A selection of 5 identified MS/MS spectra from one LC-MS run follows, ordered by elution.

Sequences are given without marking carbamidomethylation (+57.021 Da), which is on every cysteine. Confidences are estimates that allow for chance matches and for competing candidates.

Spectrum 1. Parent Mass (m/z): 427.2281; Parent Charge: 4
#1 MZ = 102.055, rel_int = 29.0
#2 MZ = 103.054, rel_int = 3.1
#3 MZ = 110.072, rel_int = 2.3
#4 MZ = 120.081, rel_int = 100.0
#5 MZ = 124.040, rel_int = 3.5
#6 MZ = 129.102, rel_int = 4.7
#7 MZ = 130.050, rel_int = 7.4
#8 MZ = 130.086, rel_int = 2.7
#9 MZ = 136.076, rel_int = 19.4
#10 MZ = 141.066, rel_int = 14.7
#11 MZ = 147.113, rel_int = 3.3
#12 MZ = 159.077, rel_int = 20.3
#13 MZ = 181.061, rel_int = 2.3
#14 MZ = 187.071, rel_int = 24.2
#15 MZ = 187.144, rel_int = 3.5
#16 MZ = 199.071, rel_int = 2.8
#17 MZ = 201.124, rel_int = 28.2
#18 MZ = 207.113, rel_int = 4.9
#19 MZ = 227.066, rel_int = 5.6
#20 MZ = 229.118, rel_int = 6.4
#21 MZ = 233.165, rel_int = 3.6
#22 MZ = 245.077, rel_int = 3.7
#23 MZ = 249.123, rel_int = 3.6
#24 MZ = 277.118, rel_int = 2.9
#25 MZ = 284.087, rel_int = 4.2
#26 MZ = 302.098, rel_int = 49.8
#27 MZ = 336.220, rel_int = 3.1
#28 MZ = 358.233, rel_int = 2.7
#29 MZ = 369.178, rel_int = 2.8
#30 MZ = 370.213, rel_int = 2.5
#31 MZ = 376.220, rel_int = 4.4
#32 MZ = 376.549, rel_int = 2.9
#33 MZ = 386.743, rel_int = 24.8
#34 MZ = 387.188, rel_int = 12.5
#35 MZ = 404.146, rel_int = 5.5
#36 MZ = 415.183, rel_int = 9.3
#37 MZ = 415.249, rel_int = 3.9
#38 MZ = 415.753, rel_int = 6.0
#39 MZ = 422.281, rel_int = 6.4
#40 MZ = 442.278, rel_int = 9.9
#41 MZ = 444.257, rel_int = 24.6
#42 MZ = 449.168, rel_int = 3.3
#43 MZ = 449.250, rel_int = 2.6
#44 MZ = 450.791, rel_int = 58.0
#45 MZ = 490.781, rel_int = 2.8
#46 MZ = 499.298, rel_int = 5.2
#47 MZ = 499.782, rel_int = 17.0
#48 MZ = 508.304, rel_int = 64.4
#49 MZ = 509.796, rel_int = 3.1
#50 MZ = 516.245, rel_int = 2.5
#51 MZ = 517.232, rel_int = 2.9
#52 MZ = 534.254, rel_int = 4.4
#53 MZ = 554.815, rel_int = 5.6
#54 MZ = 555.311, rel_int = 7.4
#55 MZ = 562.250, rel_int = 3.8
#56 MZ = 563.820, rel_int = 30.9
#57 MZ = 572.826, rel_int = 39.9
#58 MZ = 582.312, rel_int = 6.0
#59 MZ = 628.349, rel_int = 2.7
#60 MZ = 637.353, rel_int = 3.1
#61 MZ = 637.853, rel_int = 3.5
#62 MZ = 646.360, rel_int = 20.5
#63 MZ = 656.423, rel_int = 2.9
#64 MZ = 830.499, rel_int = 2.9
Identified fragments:
m/z 102.06: E immonium
m/z 120.08: F immonium
m/z 129.10: y1-H2O
m/z 130.09: y1-NH3
m/z 147.11: y1
m/z 159.08: a2
m/z 187.07: b2
m/z 201.12: int(DL-CO)
m/z 227.07: int(ED-H2O)
m/z 229.12: int(DL)
m/z 245.08: int(ED)
m/z 249.12: int(FE-CO)
m/z 277.12: int(FE)
m/z 284.09: b3-H2O
m/z 302.10: b3
m/z 387.19: a4
m/z 415.18: b4
m/z 422.28: y7²⁺
m/z 442.28: y8-NH3²⁺
m/z 449.17: int(FEDG)
m/z 450.79: y8²⁺
m/z 499.30: y9-H2O²⁺
m/z 508.30: y9²⁺
m/z 534.25: a5
m/z 562.25: b5
m/z 563.82: y10-H2O²⁺
m/z 572.83: y10²⁺
m/z 637.35: y11-H2O²⁺
m/z 637.85: y11-NH3²⁺
m/z 646.36: y11²⁺
m/z 656.42: y5-NH3
Best match: GEDLFEDGGIIRRTK 0.99

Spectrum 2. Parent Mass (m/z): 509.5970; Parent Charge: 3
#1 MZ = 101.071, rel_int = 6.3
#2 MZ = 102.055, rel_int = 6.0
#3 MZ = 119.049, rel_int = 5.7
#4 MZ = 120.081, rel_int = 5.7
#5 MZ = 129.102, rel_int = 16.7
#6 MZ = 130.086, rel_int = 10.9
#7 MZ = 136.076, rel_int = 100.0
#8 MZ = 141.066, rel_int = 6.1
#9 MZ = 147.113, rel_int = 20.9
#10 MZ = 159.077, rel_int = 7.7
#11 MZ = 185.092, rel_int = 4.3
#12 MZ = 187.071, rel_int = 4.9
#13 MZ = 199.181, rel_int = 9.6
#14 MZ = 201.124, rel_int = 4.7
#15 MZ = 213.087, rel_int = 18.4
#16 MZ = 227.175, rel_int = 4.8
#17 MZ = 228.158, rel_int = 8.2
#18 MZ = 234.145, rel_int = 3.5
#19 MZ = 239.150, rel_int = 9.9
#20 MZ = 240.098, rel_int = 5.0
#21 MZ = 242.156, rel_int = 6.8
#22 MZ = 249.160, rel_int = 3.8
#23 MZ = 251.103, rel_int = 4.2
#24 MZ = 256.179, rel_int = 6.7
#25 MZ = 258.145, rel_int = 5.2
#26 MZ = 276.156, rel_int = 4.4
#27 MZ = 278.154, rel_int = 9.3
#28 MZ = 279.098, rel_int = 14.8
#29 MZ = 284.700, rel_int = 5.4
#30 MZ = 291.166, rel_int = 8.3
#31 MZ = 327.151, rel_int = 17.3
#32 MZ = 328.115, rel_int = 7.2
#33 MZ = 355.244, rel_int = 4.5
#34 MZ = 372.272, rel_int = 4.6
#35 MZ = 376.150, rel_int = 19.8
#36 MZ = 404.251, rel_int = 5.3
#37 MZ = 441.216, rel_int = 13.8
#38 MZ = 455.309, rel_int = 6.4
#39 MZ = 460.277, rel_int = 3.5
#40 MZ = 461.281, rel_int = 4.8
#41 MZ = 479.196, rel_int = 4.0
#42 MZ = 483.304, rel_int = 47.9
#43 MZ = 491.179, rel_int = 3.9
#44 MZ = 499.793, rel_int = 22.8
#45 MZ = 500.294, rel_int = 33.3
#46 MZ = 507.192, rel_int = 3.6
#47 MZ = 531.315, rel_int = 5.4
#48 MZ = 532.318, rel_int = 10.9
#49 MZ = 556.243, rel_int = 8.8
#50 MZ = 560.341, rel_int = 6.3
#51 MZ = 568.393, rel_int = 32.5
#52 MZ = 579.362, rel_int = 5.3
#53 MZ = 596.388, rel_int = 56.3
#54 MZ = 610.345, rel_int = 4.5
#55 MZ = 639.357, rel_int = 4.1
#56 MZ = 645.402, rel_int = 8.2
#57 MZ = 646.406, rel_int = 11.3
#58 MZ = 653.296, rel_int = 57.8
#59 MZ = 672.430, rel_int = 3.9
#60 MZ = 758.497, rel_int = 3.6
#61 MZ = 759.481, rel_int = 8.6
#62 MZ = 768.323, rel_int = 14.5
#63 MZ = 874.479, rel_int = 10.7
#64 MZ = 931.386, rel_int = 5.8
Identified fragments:
m/z 101.07: Q immonium
m/z 120.08: b2-NH3²⁺
m/z 129.10: y1-H2O
m/z 130.09: y1-NH3
m/z 136.08: Y immonium
m/z 147.11: y1
m/z 185.09: int(DP-CO)
m/z 213.09: int(DP)
m/z 239.15: b2-NH3
m/z 242.16: b4²⁺
m/z 251.10: int(YD-CO)
m/z 256.18: b2
m/z 278.15: y2
m/z 279.10: int(YD)
m/z 327.15: y5²⁺
m/z 328.12: int(DPD)
m/z 355.24: b3
m/z 376.15: y6-NH3²⁺
m/z 441.22: y3
m/z 455.31: a4
m/z 483.30: b4
m/z 491.18: int(YDPD)
m/z 507.19: int(PDYM)
m/z 556.24: y4
m/z 568.39: a5
m/z 579.36: b5-NH3
m/z 596.39: b5
m/z 653.30: y5
m/z 768.32: y6
m/z 874.48: b7
m/z 931.39: y7
Best match: VRVQLYDPDYMK 0.99

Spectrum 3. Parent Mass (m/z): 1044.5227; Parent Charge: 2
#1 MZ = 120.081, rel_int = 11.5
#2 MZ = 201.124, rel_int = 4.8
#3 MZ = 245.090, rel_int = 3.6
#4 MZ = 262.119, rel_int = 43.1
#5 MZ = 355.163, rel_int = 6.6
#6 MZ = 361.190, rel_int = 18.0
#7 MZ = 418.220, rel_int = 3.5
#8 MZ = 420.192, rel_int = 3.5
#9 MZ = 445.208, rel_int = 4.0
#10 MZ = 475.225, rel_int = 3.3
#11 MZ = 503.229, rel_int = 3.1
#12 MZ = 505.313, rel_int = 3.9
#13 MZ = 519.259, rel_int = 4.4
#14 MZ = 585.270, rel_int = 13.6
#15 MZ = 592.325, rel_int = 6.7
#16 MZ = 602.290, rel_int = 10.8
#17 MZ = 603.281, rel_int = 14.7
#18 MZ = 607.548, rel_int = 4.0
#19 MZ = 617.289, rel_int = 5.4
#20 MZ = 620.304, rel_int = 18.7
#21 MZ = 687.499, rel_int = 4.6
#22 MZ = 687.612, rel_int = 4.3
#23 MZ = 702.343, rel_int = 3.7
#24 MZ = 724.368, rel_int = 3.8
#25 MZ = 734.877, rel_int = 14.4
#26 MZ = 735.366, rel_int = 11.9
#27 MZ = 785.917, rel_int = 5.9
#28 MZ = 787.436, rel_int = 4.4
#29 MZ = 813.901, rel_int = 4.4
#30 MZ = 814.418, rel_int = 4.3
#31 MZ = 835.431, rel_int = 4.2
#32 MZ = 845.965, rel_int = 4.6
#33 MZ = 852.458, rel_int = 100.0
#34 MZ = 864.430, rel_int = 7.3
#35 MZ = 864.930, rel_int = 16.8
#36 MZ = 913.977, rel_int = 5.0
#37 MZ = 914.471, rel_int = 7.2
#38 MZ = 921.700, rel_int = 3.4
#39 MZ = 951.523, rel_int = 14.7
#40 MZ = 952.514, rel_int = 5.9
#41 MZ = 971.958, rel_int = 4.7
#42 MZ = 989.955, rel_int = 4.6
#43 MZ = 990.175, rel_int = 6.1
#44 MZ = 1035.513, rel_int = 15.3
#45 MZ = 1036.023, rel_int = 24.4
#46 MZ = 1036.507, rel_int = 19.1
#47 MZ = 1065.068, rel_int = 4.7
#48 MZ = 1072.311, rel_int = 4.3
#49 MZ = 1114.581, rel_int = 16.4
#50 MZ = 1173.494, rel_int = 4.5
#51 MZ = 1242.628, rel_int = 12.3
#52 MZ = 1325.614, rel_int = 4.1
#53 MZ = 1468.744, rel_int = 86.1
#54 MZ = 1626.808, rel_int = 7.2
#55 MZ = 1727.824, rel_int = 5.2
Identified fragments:
m/z 120.08: F immonium
m/z 201.12: int(VT)
m/z 245.09: b2-NH3
m/z 262.12: b2
m/z 355.16: int(PEQ)
m/z 361.19: b3
m/z 445.21: b4-NH3
m/z 505.31: y4
m/z 519.26: b5
m/z 602.29: b6-H2O
m/z 603.28: b6-NH3
m/z 617.29: int(PEQYV)
m/z 620.30: b6
m/z 734.88: y12²⁺
m/z 813.90: y14²⁺
m/z 835.43: y7-NH3
m/z 852.46: y7
m/z 864.43: y15²⁺
m/z 913.98: y16²⁺
m/z 914.47: y16²⁺ 13C
m/z 951.52: y8
m/z 1035.51: precursor-H2O²⁺
m/z 1036.02: precursor-NH3²⁺
m/z 1114.58: y9
m/z 1242.63: y10
m/z 1468.74: y12
m/z 1626.81: y14
Best match: FNVTGTPEQYVPYSTTRK 0.99

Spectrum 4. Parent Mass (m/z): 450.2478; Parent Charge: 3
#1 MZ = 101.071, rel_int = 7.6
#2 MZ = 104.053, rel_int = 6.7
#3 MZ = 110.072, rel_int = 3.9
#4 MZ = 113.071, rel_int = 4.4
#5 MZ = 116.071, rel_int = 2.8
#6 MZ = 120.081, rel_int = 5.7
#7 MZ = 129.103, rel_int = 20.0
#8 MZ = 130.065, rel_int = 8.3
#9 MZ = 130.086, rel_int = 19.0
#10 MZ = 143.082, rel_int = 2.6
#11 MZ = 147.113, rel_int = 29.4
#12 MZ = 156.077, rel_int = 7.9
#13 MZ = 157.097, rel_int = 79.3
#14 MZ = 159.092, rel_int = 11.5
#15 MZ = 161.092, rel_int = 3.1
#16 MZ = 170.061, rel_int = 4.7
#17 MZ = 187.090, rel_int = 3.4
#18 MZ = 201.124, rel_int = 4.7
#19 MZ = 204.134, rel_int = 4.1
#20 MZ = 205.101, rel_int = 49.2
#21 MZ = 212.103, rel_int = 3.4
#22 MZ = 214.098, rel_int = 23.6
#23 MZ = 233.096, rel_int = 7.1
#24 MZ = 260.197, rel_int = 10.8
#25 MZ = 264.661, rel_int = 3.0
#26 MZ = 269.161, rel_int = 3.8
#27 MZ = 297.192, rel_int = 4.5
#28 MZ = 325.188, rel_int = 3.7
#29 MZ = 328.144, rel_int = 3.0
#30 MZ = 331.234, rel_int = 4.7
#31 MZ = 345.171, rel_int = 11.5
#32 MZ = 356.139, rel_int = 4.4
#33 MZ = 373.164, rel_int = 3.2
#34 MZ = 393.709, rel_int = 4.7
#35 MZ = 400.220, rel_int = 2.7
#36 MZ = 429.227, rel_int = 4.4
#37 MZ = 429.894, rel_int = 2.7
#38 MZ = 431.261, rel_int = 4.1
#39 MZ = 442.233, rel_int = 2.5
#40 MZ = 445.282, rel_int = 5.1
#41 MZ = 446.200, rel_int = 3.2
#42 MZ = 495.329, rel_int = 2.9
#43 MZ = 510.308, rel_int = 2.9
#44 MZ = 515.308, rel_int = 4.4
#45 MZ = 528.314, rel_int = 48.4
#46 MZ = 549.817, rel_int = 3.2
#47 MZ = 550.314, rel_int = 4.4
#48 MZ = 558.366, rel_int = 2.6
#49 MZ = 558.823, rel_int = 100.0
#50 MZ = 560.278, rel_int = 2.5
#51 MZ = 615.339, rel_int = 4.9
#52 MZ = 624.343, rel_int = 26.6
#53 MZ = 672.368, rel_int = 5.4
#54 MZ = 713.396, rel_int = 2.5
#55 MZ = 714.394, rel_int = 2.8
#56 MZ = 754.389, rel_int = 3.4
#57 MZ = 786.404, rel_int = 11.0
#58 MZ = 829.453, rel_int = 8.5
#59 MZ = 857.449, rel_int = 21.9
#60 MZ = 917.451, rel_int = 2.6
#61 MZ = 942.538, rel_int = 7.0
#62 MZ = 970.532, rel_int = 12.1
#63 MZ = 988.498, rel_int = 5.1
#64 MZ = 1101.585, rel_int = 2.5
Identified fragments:
m/z 104.05: M immonium
m/z 129.10: y1-H2O
m/z 130.09: y1-NH3
m/z 147.11: y1
m/z 205.10: a2
m/z 233.10: b2
m/z 260.20: y2
m/z 331.23: y3
m/z 445.28: y4
m/z 446.20: int(SSRD)
m/z 515.31: y9²⁺
m/z 549.82: y10-H2O²⁺
m/z 550.31: y10-NH3²⁺
m/z 558.37: y5
m/z 558.82: y10²⁺
m/z 615.34: y11-H2O²⁺
m/z 624.34: y11²⁺
Best match: TMSSRDLLNALK 0.99

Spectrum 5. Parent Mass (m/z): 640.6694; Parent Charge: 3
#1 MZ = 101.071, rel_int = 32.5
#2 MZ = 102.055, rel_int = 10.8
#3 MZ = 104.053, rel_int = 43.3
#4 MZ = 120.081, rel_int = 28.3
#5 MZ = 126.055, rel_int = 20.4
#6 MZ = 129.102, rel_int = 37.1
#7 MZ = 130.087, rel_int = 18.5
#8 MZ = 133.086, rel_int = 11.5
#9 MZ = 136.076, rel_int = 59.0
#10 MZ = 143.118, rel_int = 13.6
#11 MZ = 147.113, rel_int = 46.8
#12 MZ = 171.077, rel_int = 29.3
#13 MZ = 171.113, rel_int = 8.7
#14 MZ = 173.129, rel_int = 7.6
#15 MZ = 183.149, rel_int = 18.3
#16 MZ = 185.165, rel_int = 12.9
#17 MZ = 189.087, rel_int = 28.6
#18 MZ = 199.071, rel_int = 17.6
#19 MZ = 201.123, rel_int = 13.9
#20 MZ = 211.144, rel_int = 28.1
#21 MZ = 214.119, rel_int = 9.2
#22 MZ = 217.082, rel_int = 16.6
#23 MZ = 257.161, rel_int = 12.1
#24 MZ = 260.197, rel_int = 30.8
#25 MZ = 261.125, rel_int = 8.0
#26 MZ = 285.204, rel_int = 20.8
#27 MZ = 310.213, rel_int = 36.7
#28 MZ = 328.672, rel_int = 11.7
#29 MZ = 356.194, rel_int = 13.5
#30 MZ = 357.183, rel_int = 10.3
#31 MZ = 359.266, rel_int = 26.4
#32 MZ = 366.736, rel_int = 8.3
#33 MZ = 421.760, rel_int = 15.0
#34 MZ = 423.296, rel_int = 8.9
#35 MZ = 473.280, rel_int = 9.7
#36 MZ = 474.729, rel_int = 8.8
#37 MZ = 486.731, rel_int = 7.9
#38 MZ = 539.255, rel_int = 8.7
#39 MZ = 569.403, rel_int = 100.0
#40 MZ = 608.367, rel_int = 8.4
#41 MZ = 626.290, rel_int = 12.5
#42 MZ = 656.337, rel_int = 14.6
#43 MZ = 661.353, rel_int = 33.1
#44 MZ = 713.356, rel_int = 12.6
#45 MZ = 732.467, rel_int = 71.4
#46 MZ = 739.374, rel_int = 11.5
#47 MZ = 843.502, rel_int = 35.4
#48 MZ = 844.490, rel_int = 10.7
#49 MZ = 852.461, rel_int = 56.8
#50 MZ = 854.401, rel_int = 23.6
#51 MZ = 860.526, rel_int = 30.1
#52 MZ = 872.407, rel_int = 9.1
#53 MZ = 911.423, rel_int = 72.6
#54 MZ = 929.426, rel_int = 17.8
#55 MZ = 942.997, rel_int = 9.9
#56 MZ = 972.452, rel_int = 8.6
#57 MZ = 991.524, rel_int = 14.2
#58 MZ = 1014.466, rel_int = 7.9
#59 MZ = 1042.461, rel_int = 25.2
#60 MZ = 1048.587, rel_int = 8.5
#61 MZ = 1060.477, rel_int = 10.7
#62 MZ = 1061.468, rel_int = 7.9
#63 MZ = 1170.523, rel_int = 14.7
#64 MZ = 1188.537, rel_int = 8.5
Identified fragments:
m/z 101.07: Q immonium
m/z 102.06: a1
m/z 104.05: M immonium
m/z 129.10: y1-H2O
m/z 130.09: y1-NH3
m/z 136.08: Y immonium
m/z 147.11: y1
m/z 173.13: int(SI-CO)
m/z 183.15: int(PI-CO)
m/z 189.09: a2
m/z 199.07: b2-H2O
m/z 201.12: int(SI)
m/z 211.14: int(PI)
m/z 217.08: b2
m/z 260.20: y2
m/z 261.13: int(YP)
m/z 285.20: y5²⁺
m/z 310.21: int(PIV)
m/z 359.27: y3
m/z 366.74: y6²⁺
m/z 423.30: int(PIVI)
m/z 473.28: int(YPIV)
m/z 539.26: b5-H2O
m/z 569.40: y5
m/z 626.29: b6-H2O
m/z 656.34: int(PSRSID)
m/z 732.47: y6
m/z 739.37: b7-H2O
m/z 843.50: y7-NH3
m/z 852.46: y15²⁺
m/z 854.40: b8-H2O
m/z 860.53: y7
m/z 872.41: b8
m/z 911.42: b9-H2O
m/z 929.43: b9
m/z 1042.46: b10-H2O
m/z 1048.59: y9
m/z 1060.48: b10
m/z 1170.52: b11-H2O
m/z 1188.54: b11
Best match: ESPSRSIDGMQYPIVIK 0.99

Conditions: Taxonomy: Homo sapiens. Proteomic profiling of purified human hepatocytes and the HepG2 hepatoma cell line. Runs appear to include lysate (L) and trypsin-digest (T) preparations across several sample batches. Recorded for this sample: method: Q Exactive, LC-MS/MS. Digested with trypsin. Fragmentation was done with HCD.